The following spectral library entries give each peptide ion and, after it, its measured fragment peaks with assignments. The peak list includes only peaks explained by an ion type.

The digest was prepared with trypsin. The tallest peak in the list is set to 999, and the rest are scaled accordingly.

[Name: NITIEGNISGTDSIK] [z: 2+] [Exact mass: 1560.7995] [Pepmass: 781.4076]
peak_mz;norm. int.;annotation
187.144;293;IT-CO internal
200.139;999;a2+
215.139;138;IT internal
228.134;517;b2+
301.114;32;EGN internal
311.171;597;b3-H2O+
329.181;220;b3+
424.255;178;b4-H2O+
707.356;435;y7+
820.436;162;y8+
934.482;100;y9+
991.503;578;y10+
1102.531;96;y11-H2O+
1120.546;767;y11+
1233.627;263;y12+
1334.675;536;y13+
$$$$
Certainty: 0.99

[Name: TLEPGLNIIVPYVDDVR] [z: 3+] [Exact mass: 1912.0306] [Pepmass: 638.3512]
peak_mz;norm. int.;annotation
136.075;304;imm Y
175.119;129;y1+
187.144;358;a2+
215.139;217;b2+
233.128;157;PY-CO internal
261.123;81;PY internal
274.187;593;y2+
382.207;160;PGLN internal
389.213;133;y3+
432.216;182;y7++
495.293;223;PGLNI internal
590.243;48;PYVDD internal
603.310;141;y5+
608.377;45;PGLNII internal
725.384;155;b7+
766.368;134;y6+
838.465;253;b8+
863.424;999;y7+
962.492;291;y8+
$$$$
Certainty: 0.99

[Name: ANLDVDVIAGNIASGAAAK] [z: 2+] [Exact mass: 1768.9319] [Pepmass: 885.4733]
peak_mz;norm. int.;annotation
129.102;105;y1-H2O+
130.086;77;y1-NH3+
147.112;106;y1+
169.061;103;b2-NH3+
186.087;577;b2+
187.107;52;DV-CO internal
200.139;71;y2-H2O+
201.123;49;y2-NH3+
215.102;85;DV internal
218.149;114;y2+
228.134;158;NL internal
229.118;52;LD internal
282.145;52;b3-NH3+
285.155;67;GNI internal
289.187;145;y3+
299.171;169;b3+
314.170;67;VDV internal
328.186;68;LDV internal
343.160;108;NLD internal
360.224;60;y4+
397.170;169;b4-NH3+
414.197;328;b4+
417.245;179;y5+
442.229;63;NLDV internal
443.212;107;LDVD internal
485.272;58;a5+
496.238;109;b5-NH3+
504.277;278;y6+
513.266;203;b5+
575.313;270;y7+
611.267;126;b6-NH3+
628.292;211;b6+
688.399;106;y8+
710.334;153;b7-NH3+
727.361;188;b7+
802.442;109;y9+
840.443;57;b8+
859.461;765;y10+
930.498;999;y11+
1043.583;916;y12+
1142.650;245;y13+
1257.677;553;y14+
1356.750;136;y15+
1471.774;119;y16+
$$$$
Certainty: 0.99